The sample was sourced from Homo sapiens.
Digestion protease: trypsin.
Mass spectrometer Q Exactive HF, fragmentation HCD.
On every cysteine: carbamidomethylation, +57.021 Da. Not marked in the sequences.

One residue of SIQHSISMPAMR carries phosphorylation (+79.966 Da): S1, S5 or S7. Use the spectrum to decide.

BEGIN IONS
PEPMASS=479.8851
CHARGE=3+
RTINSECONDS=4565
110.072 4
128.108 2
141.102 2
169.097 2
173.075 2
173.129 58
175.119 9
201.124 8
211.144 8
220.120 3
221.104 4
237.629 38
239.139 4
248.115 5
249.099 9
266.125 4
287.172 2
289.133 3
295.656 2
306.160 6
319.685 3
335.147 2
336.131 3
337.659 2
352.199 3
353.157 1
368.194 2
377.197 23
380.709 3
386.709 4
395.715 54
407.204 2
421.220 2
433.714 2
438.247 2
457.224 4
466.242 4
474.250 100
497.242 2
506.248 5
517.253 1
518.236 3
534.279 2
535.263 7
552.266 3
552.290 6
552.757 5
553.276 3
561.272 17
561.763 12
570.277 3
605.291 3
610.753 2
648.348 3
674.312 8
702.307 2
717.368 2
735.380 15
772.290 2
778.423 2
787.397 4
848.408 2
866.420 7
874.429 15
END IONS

The site of modification is S7; the peptide is SIQHSIS(+79.97)MPAMR. The signal assigned to b5 at 553.276 and y6 at 772.290 is compatible with S7 and not with S5. On the basis of b2 at 201.124, b4 at 466.242 and b5 at 553.276, the site that fits is S7, not S1.

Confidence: 99%
Matched peaks: 175.119 [y1]; 306.160 [y2]; 377.197 [y3]; 474.250 [y4]; 237.629 [y4^2+]; 605.291 [y5]; 772.290 [y6]; 201.124 [b2]; 466.242 [b4]; 553.276 [b5]; 289.133 [y2-17]; 457.224 [y4-17]; 674.312 [y6-98]; 337.659 [y6-98^2+]; 787.397 [y7-98]; 874.429 [y8-98]; 506.248 [y9-98^2+]; 570.277 [y10-98^2+]; 610.753 [y10-17^2+]; 535.263 [b5-18]; 648.348 [b6-18]; 735.380 [b7-98]; 368.194 [b7-98^2+]; 866.420 [b8-98]; 433.714 [b8-98^2+]; 173.129 [a2]; 438.247 [a4]; 141.102 [internal PA-28]; 169.097 [internal PA]; 266.125 [internal QH]; 335.147 [internal QHS-18]; 353.157 [internal QHS]; 110.072 [imm(H)]